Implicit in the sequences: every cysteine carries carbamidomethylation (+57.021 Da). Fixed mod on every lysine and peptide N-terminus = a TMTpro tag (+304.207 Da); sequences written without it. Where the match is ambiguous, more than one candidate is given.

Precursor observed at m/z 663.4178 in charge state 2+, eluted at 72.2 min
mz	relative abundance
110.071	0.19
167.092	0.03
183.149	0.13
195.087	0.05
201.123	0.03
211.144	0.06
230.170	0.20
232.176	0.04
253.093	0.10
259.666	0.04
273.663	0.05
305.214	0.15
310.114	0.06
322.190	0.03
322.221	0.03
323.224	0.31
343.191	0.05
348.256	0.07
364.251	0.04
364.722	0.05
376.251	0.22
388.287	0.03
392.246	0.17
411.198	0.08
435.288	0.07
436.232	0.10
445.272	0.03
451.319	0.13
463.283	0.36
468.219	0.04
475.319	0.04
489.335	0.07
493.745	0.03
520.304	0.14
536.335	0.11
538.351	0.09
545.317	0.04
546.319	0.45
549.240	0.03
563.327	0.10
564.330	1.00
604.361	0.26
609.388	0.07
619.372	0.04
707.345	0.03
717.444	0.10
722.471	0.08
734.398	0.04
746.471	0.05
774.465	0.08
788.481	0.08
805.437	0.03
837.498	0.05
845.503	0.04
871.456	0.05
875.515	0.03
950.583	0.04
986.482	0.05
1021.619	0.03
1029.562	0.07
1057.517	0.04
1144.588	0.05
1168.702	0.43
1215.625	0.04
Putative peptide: AIDLASK - 0.99
Modifications: only the fixed ones
Chemical formula: C47[13C]14H106N10[15N]4O17
Precursor mass error: -0.1 ppm
Intensity explained: 21%
Protein's organism: Mus musculus
Observed mass: 1324.821 Da
Order taken from the database: none
Peak identities:
m/z 305.21: intact tag
m/z 348.26: a1
m/z 376.25: b1
m/z 451.32: y1
m/z 489.34: b2
m/z 538.35: y2
m/z 604.36: b3
m/z 609.39: y3
m/z 717.44: b4
m/z 722.47: y4
m/z 788.48: b5
m/z 837.50: y5
m/z 875.52: b6
m/z 950.58: y6

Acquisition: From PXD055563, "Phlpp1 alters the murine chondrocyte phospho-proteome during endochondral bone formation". Source organism: Mus musculus. Sample details: material: chondrocytes; extract: total protein (unenriched); fraction: 10. Cleaved with trypsin. The data come from Orbitrap Fusion Lumos.